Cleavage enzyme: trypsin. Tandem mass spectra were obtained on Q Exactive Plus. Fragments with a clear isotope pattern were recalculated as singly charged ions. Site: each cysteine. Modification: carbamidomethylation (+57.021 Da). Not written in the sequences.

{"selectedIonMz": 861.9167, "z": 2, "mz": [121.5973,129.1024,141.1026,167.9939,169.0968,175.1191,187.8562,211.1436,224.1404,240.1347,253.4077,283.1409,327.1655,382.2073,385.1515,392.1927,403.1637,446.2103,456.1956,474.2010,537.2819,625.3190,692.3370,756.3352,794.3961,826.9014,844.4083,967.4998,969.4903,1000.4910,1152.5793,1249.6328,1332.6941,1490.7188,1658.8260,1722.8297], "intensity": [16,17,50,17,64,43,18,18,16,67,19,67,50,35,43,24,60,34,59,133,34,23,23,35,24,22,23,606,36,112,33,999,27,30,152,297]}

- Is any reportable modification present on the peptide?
  Yes. Modification list: oxidation on M5.

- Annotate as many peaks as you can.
  1249.6328 is y11; 967.4998 is y8; 1722.8297 is parent; 474.2010 is b5; 283.1409 is int. PGQ; 240.1347 is b3; 169.0968 is b2; 403.1637 is int. PASM[Oxidation]; 456.1956 is b5-18; 327.1655 is b4; 141.1026 is a2; 175.1191 is y1; 756.3352 is b8; 446.2103 is a5; 537.2819 is y4; 1152.5793 is y10; 625.3190 is y11^2; 692.3370 is b8-64

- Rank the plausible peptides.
  APASM[Oxidation]PGQPSFVFNTR (confident, 99%)

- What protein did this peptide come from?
  MFS transporter (DY940_11340, A0ABD7K529), residues 430 to 445; number of other genes with the same peptide: 6.